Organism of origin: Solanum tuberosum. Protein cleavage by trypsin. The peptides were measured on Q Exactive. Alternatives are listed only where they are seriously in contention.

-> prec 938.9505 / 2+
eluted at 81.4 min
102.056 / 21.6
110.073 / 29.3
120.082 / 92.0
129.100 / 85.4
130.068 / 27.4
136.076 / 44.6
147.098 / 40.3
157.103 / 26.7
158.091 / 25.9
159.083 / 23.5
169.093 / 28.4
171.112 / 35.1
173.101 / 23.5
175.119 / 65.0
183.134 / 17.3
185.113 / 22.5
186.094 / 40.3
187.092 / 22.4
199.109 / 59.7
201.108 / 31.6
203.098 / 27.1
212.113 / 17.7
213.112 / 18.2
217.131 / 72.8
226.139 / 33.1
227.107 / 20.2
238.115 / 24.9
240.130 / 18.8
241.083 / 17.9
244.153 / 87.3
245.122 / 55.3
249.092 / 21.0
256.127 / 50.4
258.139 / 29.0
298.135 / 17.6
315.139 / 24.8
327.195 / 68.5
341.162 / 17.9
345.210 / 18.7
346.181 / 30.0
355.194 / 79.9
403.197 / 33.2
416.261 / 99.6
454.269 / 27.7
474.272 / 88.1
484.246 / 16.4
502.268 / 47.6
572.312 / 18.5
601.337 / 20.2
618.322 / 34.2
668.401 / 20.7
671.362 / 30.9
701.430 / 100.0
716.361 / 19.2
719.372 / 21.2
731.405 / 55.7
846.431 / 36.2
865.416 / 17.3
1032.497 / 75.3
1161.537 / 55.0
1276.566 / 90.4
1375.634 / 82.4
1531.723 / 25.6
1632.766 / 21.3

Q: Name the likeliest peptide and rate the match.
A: FPTGVVDEGEDISDAAVR
Conf.: very high, 99%

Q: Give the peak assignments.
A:
175.119: y1
416.261: y4
618.322: y6
731.405: y7
846.431: y8
1032.497: y10
1161.537: y11
1276.566: y12
1375.634: y13
1531.723: y15
1632.766: y16
865.416: y17++
403.197: b4
502.268: b5
601.337: b6
716.361: b7
158.091: y1-NH3
217.131: a2
474.272: a5
256.127: PTG internal
454.269: PTGVV internal
102.056: imm. E
120.082: imm. F

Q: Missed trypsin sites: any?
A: No missed sites.

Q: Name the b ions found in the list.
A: b4, b5, b6 and b7.